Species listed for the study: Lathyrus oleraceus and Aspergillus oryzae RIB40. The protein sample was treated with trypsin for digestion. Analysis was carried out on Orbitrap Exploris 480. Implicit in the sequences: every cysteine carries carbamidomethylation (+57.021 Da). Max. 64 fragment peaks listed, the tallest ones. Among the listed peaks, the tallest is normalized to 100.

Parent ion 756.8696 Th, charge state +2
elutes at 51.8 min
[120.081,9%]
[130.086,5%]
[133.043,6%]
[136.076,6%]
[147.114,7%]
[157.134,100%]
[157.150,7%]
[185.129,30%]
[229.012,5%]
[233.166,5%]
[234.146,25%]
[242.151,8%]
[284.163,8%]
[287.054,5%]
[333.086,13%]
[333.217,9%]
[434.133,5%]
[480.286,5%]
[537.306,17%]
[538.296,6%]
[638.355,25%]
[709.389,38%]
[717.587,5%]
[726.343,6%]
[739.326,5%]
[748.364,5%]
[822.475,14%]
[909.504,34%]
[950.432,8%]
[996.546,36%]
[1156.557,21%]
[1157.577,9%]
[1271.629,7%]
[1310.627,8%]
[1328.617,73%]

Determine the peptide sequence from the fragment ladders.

The precursor ion (m/z 756.8696, charge 2+) has a neutral mass of 1511.725 Da.

With water plus a proton (19.018) as the starting point, the y ladder from the C-terminus reads:
y1 147.114: +128.096 = K
y2 234.146: +87.032 = S
y3 333.217: +99.071 = V
y4 480.286: +147.069 = F
y5 537.306: +57.020 = G
y6 638.355: +101.049 = T
y7 709.389: +71.034 = A
y8 822.475: +113.086 = L/I
y9 909.504: +87.029 = S
y10 996.546: +87.042 = S
y11 1156.557: +160.011 = C(+57.02)
y13 1328.617: +172.060 = possibly D + G
Remainder from the last y ion to MH+: 184.11 = possibly A + L/I

We read the b series from the N-terminus, starting from a proton (1.007):
b2 185.129: +184.122 = possibly A + L/I
b3 242.151: +57.022 = G

Given the precursor mass, the b ion at 242.151 and the y ion at 1156.557 break bonds that are 115.03 apart: D

Reading, N- to C-terminus: {184.122}GDCSSLATGFVSK (unresolved stretches are given as masses). Each L may be isoleucine.

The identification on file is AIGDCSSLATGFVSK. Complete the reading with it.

184.122 = AI (calculated 184.121)
Whole peptide: calculated 1511.729 Da, measured 1511.725.

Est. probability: 99%
Fragment annotation: 147.114 y1; 234.146 y2; 333.217 y3; 480.286 y4; 537.306 y5; 638.355 y6; 709.389 y7; 822.475 y8; 909.504 y9; 996.546 y10; 1156.557 y11; 1328.617 y13; 185.129 b2; 242.151 b3; 130.086 y1-NH3; 1310.627 y13-H2O; 157.134 a2; 748.364 parent-NH3²⁺; 333.086 int(GDC); 120.081 imm F; 133.043 imm C(cam)